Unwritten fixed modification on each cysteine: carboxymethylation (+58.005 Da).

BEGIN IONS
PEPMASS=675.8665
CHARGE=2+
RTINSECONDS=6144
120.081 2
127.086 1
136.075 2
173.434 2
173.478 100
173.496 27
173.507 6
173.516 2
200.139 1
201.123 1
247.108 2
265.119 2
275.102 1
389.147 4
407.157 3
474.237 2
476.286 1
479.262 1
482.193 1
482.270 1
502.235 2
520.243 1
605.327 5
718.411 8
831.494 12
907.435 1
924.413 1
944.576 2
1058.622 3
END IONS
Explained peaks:
476.286 y4
605.327 y5
718.411 y6
831.494 y7
944.576 y8
1058.622 y9
407.157 b3
520.243 b4
275.102 b2-H2O
389.147 b3-H2O
502.235 b4-H2O
265.119 a2
136.075 imm(Y)
What it could be:
1. EYNILLETLSR (confidence 99%)
Mods: none; Chemical formula: C60H99N15O20; Theoretical neutral mass: 1349.7191 Da; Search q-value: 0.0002; Precursor neutral mass: 1349.718 Da; Order not shown by the fragments: E1-Y2, T8-R11

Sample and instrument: The sample is from Sus scrofa. Recorded for this sample: material: vocal fold; treatment: decellularized. Enzyme: trypsin. Instrument: Orbitrap Fusion.